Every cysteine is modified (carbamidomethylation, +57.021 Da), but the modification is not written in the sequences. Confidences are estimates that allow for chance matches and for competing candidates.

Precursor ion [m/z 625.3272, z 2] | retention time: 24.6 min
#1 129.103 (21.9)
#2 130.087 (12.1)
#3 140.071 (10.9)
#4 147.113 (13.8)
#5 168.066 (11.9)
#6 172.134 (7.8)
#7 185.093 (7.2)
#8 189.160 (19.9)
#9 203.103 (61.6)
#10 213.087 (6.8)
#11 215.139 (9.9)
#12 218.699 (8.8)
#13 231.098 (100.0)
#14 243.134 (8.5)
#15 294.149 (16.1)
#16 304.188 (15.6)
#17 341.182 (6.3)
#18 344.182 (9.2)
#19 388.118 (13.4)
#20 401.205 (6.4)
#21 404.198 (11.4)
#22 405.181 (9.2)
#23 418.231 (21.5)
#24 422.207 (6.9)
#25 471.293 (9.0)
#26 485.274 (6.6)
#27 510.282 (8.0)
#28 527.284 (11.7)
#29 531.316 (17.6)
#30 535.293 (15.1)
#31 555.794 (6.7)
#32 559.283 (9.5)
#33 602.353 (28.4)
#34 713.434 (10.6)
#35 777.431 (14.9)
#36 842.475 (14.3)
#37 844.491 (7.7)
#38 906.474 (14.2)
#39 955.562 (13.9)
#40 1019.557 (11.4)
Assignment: TEIEK(+114.04)LQM(+15.99)K [confident]
Modified residues: a diglycine remnant of ubiquitin on K5 and oxidation on M8
Monoisotopic mass: 1248.6384 Da
Precursor error: +1.2 ppm
Explained intensity: 66%
Bonds covered: 7 of 8
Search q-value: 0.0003
Protein match: Proteasome subunit alpha type-3 (PSMA3, P25788)
Protein positions: 175-183
Species: Homo sapiens
Measured neutral mass: 1248.640 Da
Peak labels: 129.103 = y1-H2O, 130.087 = y1-NH3, 147.113 = y1, 203.103 = a2, 213.087 = b2-H2O, 215.139 = int EI-CO, 231.098 = b2, 243.134 = int EI, 294.149 = y2, 344.182 = b3, 404.198 = y3-H2O, 405.181 = y3-NH3, 422.207 = y3, 471.293 = y4-CH4SO, 485.274 = int IEK(+114.04), 510.282 = y7++, 535.293 = y4, 713.434 = y5-CH4SO, 777.431 = y5, 842.475 = y6-CH4SO, 906.474 = y6, 955.562 = y7-CH4SO, 1019.557 = y7

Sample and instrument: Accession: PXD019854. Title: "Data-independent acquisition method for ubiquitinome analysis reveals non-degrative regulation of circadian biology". Species: Homo sapiens. Lysis in SDC buffer, reduction/alkylation, trypsin/LysC digestion; basic reversed-phase fractionation into 96 fractions concatenated into pools; K-ε-GG antibody diGly enrichment; nanoLC (50 cm C18) on Q Exactive HF-X, DDA Top12 HCD for library. For digestion, trypsin was used. Frag. method: HCD.